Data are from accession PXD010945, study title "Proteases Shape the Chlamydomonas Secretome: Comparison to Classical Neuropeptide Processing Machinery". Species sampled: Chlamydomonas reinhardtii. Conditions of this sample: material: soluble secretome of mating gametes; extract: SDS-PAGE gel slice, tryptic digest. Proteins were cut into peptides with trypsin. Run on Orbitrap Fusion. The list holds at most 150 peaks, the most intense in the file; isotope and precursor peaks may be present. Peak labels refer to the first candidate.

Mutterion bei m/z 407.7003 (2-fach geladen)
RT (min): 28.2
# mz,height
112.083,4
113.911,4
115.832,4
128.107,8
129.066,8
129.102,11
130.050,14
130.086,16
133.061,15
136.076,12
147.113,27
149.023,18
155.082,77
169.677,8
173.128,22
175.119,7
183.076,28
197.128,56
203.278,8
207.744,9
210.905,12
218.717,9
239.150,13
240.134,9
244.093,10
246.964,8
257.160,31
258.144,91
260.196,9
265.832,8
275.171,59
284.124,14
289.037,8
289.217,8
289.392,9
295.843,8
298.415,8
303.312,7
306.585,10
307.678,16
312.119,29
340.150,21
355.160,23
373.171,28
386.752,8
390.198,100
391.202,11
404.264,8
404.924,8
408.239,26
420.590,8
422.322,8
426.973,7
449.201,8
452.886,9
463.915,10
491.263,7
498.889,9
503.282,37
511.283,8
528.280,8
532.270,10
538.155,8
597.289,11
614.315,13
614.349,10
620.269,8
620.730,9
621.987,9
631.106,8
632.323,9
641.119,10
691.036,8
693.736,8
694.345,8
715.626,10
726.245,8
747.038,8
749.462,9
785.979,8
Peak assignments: 147.113 y1 +K, 275.171 y2 +Q, 390.198 y3 +D, 503.282 y4 +I, 632.323 y5 +E, 183.076 b2 +(pyro)-QA, 312.119 b3 +E, 129.102 y1-H2O, 130.086 y1-NH3, 257.160 y2-H2O, 258.144 y2-NH3, 373.171 y3-NH3, 614.315 y5-H2O, 155.082 a2, 284.124 a3, 244.093 int(DQ), 391.202 y3 isotope
Call: (pyro)-QAEIDQK
Estimated confidence: 99%
Precursor error: -1.0 ppm | Bonds covered: 5 of 6 | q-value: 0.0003 | Precursor neutral mass: 813.386 Da | Residues whose order the peaks leave open: Q1-A2